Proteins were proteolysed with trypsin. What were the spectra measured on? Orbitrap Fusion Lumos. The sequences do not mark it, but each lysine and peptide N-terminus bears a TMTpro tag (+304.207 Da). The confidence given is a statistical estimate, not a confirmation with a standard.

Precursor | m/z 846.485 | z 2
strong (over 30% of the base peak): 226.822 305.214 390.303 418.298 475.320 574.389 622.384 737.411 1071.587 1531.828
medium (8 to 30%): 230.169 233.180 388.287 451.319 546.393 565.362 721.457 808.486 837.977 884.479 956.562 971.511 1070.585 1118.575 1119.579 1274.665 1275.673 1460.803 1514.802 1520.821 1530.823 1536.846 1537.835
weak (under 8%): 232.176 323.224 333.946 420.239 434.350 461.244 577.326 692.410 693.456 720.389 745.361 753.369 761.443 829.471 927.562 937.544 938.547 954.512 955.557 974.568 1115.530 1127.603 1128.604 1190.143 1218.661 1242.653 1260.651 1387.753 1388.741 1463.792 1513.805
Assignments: 451.319 (y1 +K), 565.362 (y2 +N), 622.384 (y3 +G), 737.411 (y4 +N[+0.9840]), 884.479 (y5 +F), 971.511 (y6 +S), 1118.575 (y7 +F), 1274.665 (y9 +GV), 418.298 (b1 +I), 475.320 (b2 +G), 574.389 (b3 +V), 721.457 (b4 +F), 808.486 (b5 +S), 955.557 (b6 +F), 1070.585 (b7 +N[+0.9840]), 1127.603 (b8 +G), 720.389 (y4-NH3), 937.544 (b6-H2O), 390.303 (a1), 546.393 (a3), 927.562 (a6), 837.977 (precursor-NH3^2+), 305.214 (cleaved tag), 938.547 (b6-H2O isotope)
Proposed peptide: IGVFSFN[+0.9840]GNK (very high)
Modifications: deamidation on N7
Formula: C66[13C]14H124N14[15N]4O21
Calculated monoisotopic mass: 1690.9540 Da
Organism: Bdellovibrio bacteriovorus
Neutral mass: 1690.955 Da